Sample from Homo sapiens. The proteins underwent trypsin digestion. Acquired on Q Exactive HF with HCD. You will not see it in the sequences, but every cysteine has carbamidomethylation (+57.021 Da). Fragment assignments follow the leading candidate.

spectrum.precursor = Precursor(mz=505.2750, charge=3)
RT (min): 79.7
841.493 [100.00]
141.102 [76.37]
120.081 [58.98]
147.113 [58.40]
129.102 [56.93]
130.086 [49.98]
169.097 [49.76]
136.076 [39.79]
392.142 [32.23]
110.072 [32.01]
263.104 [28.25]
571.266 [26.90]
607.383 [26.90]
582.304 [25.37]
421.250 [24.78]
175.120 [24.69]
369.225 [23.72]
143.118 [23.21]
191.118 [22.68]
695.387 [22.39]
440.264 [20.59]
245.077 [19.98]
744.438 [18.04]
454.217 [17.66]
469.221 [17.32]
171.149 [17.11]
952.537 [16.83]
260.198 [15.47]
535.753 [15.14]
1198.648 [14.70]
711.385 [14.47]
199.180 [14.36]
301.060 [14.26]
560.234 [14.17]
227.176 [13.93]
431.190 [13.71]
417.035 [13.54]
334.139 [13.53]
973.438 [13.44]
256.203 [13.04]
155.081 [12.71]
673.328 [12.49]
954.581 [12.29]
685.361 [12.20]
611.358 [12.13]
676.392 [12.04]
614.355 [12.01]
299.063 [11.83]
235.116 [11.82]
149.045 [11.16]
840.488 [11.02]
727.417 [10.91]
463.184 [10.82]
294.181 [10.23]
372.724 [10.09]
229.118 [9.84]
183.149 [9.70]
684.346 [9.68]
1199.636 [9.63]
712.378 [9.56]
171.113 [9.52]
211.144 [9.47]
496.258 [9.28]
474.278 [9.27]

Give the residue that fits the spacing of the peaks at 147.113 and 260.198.
The distance between the peaks is 113.085, which fits the residue mass of leucine or isoleucine (L/I), 113.084.

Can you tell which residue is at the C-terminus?
Lysine (K)

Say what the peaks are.
mz,ion
147.113,y1 +K
260.198,y2 +L
607.383,y5 +YAL
744.438,y6 +H
372.724,y6^2+
841.493,y7 +P
421.250,y7^2+
954.581,y8 +L
1198.648,y10 +DE
169.097,b2 +PA
431.190,b4 +FD
560.234,b5 +E
673.328,b6 +L
454.217,b8^2+ +PH
535.753,b9^2+ +Y
571.266,b10^2+ +A
684.346,b12^2+ +LL
129.102,y1-H2O
130.086,y1-NH3
727.417,y6-NH3
141.102,a2
183.149,internal LP-CO
199.180,internal LL-CO
211.144,internal LP
227.176,internal LL
245.077,internal DE
263.104,internal FD
334.139,internal AFD
392.142,internal FDE
463.184,internal AFDE
469.221,internal PHYA
582.304,internal PHYAL
695.387,internal PHYALL
110.072,H immonium
120.081,F immonium
136.076,Y immonium

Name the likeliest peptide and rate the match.
#1 PAFDELPHYALLK (confident)

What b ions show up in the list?
b2, b4, b5, b6, b8, b9, b10 and b12.

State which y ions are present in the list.
y1, y2, y5, y6, y7, y8 and y10.

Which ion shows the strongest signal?
m/z 841.493, ion y7, the last 7 residues (PHYALLK), charge 1+.

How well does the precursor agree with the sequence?
The m/z should be 505.2732 in theory, so the error is +3.6 ppm.